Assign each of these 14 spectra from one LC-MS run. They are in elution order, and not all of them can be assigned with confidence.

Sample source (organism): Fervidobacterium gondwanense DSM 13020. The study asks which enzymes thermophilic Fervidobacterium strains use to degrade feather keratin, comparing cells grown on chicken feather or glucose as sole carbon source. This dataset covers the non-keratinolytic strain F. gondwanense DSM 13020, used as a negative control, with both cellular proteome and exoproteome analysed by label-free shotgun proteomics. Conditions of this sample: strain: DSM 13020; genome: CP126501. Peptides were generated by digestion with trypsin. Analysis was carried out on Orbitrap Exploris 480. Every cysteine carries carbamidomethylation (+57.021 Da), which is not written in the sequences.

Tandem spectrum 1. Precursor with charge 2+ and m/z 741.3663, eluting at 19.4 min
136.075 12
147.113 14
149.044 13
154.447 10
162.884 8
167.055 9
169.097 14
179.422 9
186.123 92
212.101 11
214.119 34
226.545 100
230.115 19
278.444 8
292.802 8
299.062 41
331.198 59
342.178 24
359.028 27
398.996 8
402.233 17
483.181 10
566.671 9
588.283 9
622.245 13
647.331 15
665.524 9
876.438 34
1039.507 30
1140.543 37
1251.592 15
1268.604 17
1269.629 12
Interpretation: NVQTYTQSGTAPSK
Conf.: secure
Chemical formula: C62H100N18O24
Calculated monoisotopic mass: 1480.7158 Da
Share of listed intensity explained: 61%
Cleavages seen: 8 of 13
Fragment assignments:
136.075 12 Y immonium
147.113 14 y1
149.044 13 unknown
154.447 10 unknown
162.884 8 unknown
167.055 9 unknown
169.097 14 internal AP
179.422 9 unknown
186.123 92 a2
212.101 11 internal QT-H2O
214.119 34 b2
226.545 100 unknown
230.115 19 internal QT
278.444 8 unknown
292.802 8 unknown
299.062 41 unknown
331.198 59 y3
342.178 24 b3
359.028 27 unknown
398.996 8 unknown
402.233 17 y4
483.181 10 unknown
566.671 9 unknown
588.283 9 b5-H2O
622.245 13 unknown
647.331 15 y7
665.524 9 unknown
876.438 34 y9
1039.507 30 y10
1140.543 37 y11
1251.592 15 y12-NH3
1268.604 17 y12
1269.629 12 unknown

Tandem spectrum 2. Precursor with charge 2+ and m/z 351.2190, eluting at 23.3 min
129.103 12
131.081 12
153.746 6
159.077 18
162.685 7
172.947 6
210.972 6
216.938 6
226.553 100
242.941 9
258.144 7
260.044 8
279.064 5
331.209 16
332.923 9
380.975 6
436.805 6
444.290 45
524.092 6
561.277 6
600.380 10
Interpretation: TGVLVGR
Conf.: probable
Chemical formula: C30H56N10O9
Calculated monoisotopic mass: 700.4232 Da
Share of listed intensity explained: 35%
Cleavages seen: 4 of 6
Fragment assignments:
129.103 12 unknown
131.081 12 a2
153.746 6 unknown
159.077 18 b2
162.685 7 unknown
172.947 6 unknown
210.972 6 unknown
216.938 6 unknown
226.553 100 unknown
242.941 9 unknown
258.144 7 b3
260.044 8 unknown
279.064 5 unknown
331.209 16 y3
332.923 9 unknown
380.975 6 unknown
436.805 6 unknown
444.290 45 y4
524.092 6 unknown
561.277 6 unknown
600.380 10 y6

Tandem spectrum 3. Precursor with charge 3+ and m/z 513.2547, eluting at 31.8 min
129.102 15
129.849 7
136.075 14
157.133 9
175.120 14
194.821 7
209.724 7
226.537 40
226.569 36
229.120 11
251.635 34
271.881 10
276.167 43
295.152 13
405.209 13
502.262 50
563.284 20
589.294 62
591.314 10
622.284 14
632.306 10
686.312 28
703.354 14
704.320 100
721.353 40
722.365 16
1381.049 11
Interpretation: DGKYVSAIDSPETR
Conf.: secure
Chemical formula: C65H104N18O25
Calculated monoisotopic mass: 1536.7420 Da
Share of listed intensity explained: 70%
Cleavages seen: 8 of 13
Fragment assignments:
129.102 15 unknown
129.849 7 unknown
136.075 14 Y immonium
157.133 9 unknown
175.120 14 y1
194.821 7 unknown
209.724 7 unknown
226.537 40 unknown
226.569 36 unknown
229.120 11 internal ID
251.635 34 y4++
271.881 10 unknown
276.167 43 y2
295.152 13 y5++
405.209 13 y3
502.262 50 y4
563.284 20 b5
589.294 62 y5
591.314 10 unknown
622.284 14 unknown
632.306 10 b6-H2O
686.312 28 y6-H2O
703.354 14 unknown
704.320 100 y6
721.353 40 b7
722.365 16 unknown
1381.049 11 unknown

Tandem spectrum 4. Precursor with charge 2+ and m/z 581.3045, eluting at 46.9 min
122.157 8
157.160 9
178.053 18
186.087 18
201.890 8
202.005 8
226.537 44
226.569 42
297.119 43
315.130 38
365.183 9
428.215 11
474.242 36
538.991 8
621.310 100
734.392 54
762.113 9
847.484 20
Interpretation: EGQLIFGGNAR
Conf.: probable
Chemical formula: C50H80N16O16
Calculated monoisotopic mass: 1160.5938 Da
Share of listed intensity explained: 66%
Cleavages seen: 4 of 10
Fragment assignments:
122.157 8 unknown
157.160 9 unknown
178.053 18 unknown
186.087 18 internal GQ
201.890 8 unknown
202.005 8 unknown
226.537 44 unknown
226.569 42 unknown
297.119 43 b3-H2O
315.130 38 b3
365.183 9 unknown
428.215 11 b4
474.242 36 y5
538.991 8 unknown
621.310 100 y6
734.392 54 y7
762.113 9 unknown
847.484 20 y8

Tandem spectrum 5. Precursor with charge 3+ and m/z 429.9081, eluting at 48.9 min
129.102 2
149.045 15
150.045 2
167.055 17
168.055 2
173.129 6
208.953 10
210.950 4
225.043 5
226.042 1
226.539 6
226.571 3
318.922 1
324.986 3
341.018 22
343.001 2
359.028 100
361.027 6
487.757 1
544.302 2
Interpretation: SLIDRLPASGMK
Conf.: uncertain
Fragment assignments:
129.102 2 y1-H2O
149.045 15 unknown
150.045 2 unknown
167.055 17 unknown
168.055 2 unknown
173.129 6 a2
208.953 10 unknown
210.950 4 unknown
225.043 5 unknown
226.042 1 unknown
226.539 6 unknown
226.571 3 unknown
318.922 1 unknown
324.986 3 unknown
341.018 22 unknown
343.001 2 unknown
359.028 100 unknown
361.027 6 unknown
487.757 1 y9++
544.302 2 y10++

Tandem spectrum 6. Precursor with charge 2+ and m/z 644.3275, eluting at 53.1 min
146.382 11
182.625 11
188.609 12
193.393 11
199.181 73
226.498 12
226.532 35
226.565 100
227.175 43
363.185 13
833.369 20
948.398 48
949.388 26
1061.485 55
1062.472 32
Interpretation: ILIDSGYYSEK
Conf.: probable
Chemical formula: C59H90N12O20
Calculated monoisotopic mass: 1286.6394 Da
Share of listed intensity explained: 50%
Cleavages seen: 4 of 10
Fragment assignments:
146.382 11 unknown
182.625 11 unknown
188.609 12 unknown
193.393 11 unknown
199.181 73 a2
226.498 12 unknown
226.532 35 unknown
226.565 100 unknown
227.175 43 b2
363.185 13 y3
833.369 20 y7
948.398 48 y8
949.388 26 unknown
1061.485 55 y9
1062.472 32 unknown

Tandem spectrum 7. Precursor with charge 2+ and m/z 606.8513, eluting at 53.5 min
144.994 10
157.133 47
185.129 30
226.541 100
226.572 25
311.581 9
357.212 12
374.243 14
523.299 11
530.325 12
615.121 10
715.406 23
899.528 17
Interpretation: ALEAINAGVNLK
Conf.: probable
Chemical formula: C53H93N15O17
Calculated monoisotopic mass: 1211.6874 Da
Share of listed intensity explained: 48%
Cleavages seen: 5 of 11
Fragment assignments:
144.994 10 unknown
157.133 47 a2
185.129 30 b2
226.541 100 unknown
226.572 25 unknown
311.581 9 unknown
357.212 12 y3-NH3
374.243 14 y3
523.299 11 unknown
530.325 12 y5
615.121 10 unknown
715.406 23 y7
899.528 17 y9

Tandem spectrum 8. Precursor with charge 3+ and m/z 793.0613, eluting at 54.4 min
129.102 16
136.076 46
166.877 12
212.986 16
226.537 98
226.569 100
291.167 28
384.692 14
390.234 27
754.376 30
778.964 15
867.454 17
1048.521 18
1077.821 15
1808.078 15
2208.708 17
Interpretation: KYEGLYIANYNSNEQTVVSGK
Conf.: probable
Chemical formula: C105H161N27O36
Calculated monoisotopic mass: 2376.1598 Da
Share of listed intensity explained: 38%
Cleavages seen: 5 of 20
Fragment assignments:
129.102 16 y1-H2O
136.076 46 Y immonium
166.877 12 unknown
212.986 16 unknown
226.537 98 unknown
226.569 100 unknown
291.167 28 y3
384.692 14 unknown
390.234 27 y4
754.376 30 b6
778.964 15 unknown
867.454 17 b7
1048.521 18 y10
1077.821 15 unknown
1808.078 15 unknown
2208.708 17 unknown

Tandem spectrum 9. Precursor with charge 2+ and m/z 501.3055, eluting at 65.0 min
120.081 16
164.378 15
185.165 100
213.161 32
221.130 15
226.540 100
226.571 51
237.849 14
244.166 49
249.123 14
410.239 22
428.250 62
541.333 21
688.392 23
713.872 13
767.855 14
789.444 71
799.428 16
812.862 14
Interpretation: VLTFLPSPK
Conf.: secure
Chemical formula: C49H80N10O12
Calculated monoisotopic mass: 1000.5957 Da
Share of listed intensity explained: 64%
Cleavages seen: 5 of 8
Fragment assignments:
120.081 16 F immonium
164.378 15 unknown
185.165 100 a2
213.161 32 b2
221.130 15 internal TF-CO
226.540 100 unknown
226.571 51 unknown
237.849 14 unknown
244.166 49 y2
249.123 14 internal TF
410.239 22 y4-H2O
428.250 62 y4
541.333 21 y5
688.392 23 y6
713.872 13 unknown
767.855 14 unknown
789.444 71 y7
799.428 16 unknown
812.862 14 unknown

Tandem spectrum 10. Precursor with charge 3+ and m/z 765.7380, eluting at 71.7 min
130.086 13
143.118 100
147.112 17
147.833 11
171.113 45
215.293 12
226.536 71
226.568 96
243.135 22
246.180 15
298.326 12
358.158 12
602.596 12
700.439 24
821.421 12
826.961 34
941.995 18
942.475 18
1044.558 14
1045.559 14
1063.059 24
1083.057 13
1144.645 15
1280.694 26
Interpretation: GILEDDPFKHVDTQGVGQLVK
Conf.: probable
Chemical formula: C102H163N27O33
Calculated monoisotopic mass: 2294.1907 Da
Share of listed intensity explained: 58%
Cleavages seen: 8 of 20
Fragment assignments:
130.086 13 y1-NH3
143.118 100 a2
147.112 17 y1
147.833 11 unknown
171.113 45 b2
215.293 12 unknown
226.536 71 unknown
226.568 96 unknown
243.135 22 internal LE
246.180 15 y2
298.326 12 unknown
358.158 12 internal LED
602.596 12 unknown
700.439 24 y7
821.421 12 unknown
826.961 34 y15++
941.995 18 y17++
942.475 18 unknown
1044.558 14 y10
1045.559 14 y10 isotope
1063.059 24 y19++
1083.057 13 unknown
1144.645 15 unknown
1280.694 26 y12

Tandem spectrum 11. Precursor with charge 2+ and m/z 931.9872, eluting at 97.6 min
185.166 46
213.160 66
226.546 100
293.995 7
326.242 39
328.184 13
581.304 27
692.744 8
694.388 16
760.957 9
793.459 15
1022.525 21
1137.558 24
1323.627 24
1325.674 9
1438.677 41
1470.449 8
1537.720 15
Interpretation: IVLVDWDNDVIGTTFR
Conf.: secure
Chemical formula: C85H131N21O26
Calculated monoisotopic mass: 1861.9574 Da
Share of listed intensity explained: 71%
Cleavages seen: 9 of 15
Fragment assignments:
185.166 46 a2
213.160 66 b2
226.546 100 unknown
293.995 7 unknown
326.242 39 b3
328.184 13 internal LVD
581.304 27 y5
692.744 8 unknown
694.388 16 y6
760.957 9 unknown
793.459 15 y7
1022.525 21 y9
1137.558 24 y10
1323.627 24 y11
1325.674 9 unknown
1438.677 41 y12
1470.449 8 unknown
1537.720 15 y13

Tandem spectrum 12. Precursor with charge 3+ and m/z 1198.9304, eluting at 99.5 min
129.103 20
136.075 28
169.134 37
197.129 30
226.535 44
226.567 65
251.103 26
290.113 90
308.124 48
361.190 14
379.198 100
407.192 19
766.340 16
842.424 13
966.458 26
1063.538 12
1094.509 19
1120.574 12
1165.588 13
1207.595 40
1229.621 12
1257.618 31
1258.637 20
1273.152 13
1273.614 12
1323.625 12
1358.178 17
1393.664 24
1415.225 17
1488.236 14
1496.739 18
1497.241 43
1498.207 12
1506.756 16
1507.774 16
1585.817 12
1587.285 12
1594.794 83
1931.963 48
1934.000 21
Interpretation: YSGVPVYNGLTDLFHPTQVLADLQTVEEEFGR
Conf.: probable
Chemical formula: C163H244N40O52
Calculated monoisotopic mass: 3593.7678 Da
Share of listed intensity explained: 70%
Cleavages seen: 13 of 31
Fragment assignments:
129.103 20 unknown
136.075 28 Y immonium
169.134 37 internal VP-CO
197.129 30 internal VP
226.535 44 unknown
226.567 65 unknown
251.103 26 b2
290.113 90 b3-H2O
308.124 48 b3
361.190 14 unknown
379.198 100 a4
407.192 19 b4
766.340 16 y6
842.424 13 unknown
966.458 26 y8
1063.538 12 unknown
1094.509 19 y9
1120.574 12 unknown
1165.588 13 unknown
1207.595 40 y10
1229.621 12 unknown
1257.618 31 unknown
1258.637 20 unknown
1273.152 13 y22++
1273.614 12 unknown
1323.625 12 unknown
1358.178 17 y24++
1393.664 24 y12
1415.225 17 b26++
1488.236 14 y26-NH3++
1496.739 18 y26++
1497.241 43 y26++ isotope
1498.207 12 unknown
1506.756 16 y13
1507.774 16 unknown
1585.817 12 y28-H2O++
1587.285 12 unknown
1594.794 83 y28++
1931.963 48 y17
1934.000 21 unknown

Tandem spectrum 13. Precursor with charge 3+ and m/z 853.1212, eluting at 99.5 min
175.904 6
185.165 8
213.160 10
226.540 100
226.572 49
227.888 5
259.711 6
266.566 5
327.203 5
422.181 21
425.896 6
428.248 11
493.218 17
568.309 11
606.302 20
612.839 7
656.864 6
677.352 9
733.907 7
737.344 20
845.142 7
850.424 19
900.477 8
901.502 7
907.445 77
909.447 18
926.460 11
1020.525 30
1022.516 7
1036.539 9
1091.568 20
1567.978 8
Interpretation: VINTPGANSISVAELAIGLMIACSR
Conf.: probable
Chemical formula: C109H189N31O35S2
Calculated monoisotopic mass: 2556.3404 Da
Share of listed intensity explained: 49%
Cleavages seen: 11 of 24
Fragment assignments:
175.904 6 unknown
185.165 8 a2
213.160 10 b2
226.540 100 unknown
226.572 49 unknown
227.888 5 unknown
259.711 6 unknown
266.566 5 unknown
327.203 5 b3
422.181 21 y3
425.896 6 unknown
428.248 11 b4
493.218 17 y4
568.309 11 unknown
606.302 20 y5
612.839 7 unknown
656.864 6 unknown
677.352 9 unknown
733.907 7 unknown
737.344 20 y6
845.142 7 unknown
850.424 19 y7
900.477 8 unknown
901.502 7 unknown
907.445 77 y8
909.447 18 unknown
926.460 11 unknown
1020.525 30 y9
1022.516 7 unknown
1036.539 9 b11-H2O
1091.568 20 y10
1567.978 8 unknown

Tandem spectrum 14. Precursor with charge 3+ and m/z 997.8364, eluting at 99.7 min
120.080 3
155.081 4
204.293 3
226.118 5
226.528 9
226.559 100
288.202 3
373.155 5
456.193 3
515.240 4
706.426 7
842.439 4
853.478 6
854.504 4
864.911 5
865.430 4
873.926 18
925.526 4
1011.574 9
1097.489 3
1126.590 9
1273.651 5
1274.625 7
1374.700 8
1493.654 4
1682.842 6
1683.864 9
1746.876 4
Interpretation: DLTNAGAGFITALPGAM[Oxidation]TFDSAFSFAIIR
Conf.: probable
Chemical formula: C136H207N33O41S
Calculated monoisotopic mass: 2990.4848 Da
Share of listed intensity explained: 42%
Cleavages seen: 10 of 28
Fragment assignments:
120.080 3 F immonium
155.081 4 unknown
204.293 3 unknown
226.118 5 internal PGA
226.528 9 unknown
226.559 100 unknown
288.202 3 y2
373.155 5 internal PGAM[Oxidation]
456.193 3 unknown
515.240 4 b5
706.426 7 y6
842.439 4 unknown
853.478 6 y7
854.504 4 unknown
864.911 5 y16-H2O++
865.430 4 y16-NH3++
873.926 18 y16++
925.526 4 unknown
1011.574 9 y9
1097.489 3 unknown
1126.590 9 y10
1273.651 5 y11
1274.625 7 y25++
1374.700 8 y12
1493.654 4 unknown
1682.842 6 y16-CH4SO
1683.864 9 unknown
1746.876 4 y16